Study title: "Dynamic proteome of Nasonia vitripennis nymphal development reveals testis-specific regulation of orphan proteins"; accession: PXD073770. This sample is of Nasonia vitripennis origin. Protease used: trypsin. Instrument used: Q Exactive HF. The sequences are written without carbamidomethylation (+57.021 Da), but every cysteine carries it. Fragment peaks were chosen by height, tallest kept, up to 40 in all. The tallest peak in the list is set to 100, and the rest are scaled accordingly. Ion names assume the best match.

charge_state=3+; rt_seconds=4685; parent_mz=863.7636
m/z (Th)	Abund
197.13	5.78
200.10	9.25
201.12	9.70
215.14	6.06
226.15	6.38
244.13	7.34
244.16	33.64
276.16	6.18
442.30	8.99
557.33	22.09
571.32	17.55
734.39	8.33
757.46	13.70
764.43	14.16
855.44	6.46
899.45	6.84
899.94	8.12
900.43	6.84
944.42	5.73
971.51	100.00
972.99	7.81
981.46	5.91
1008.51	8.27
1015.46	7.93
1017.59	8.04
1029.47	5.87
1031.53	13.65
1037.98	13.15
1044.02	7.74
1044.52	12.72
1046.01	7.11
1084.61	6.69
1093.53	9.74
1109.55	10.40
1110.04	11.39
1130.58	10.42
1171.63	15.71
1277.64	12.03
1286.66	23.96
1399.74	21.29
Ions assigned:
244.16  y(2)
899.45  y(16)^2+
972.99  y(17)^2+
1008.51  y(18)^2+
1044.02  y(19)^2+
1109.55  y(20)^2+
244.13  b(3)
226.15  y(2)-H2O
1044.52  y(19)^2+ M+1
Possible identities: {"TAAQMAAFVGNHNCVATINNFIPK": "90%"}
PTMs: only the fixed ones; Molecular formula: C113H177N33O33S2; Mass error: +2.4 ppm; Explained intensity: 19%; Cleavages seen: 7 of 23; Source protein: MYND-type domain-containing protein (100122719, A0A7M7G8F1); Residues: 113-136; Species: Nasonia vitripennis
Another precursor seems to contribute: SIKLDSIPSIEAALDR, 2+, precursor 864.48. Ions: b(2) 201.12, b(4) 442.30, b(5) 557.33, y(9) 971.51, y(11) 1171.63, y(12) 1286.66, y(13) 1399.74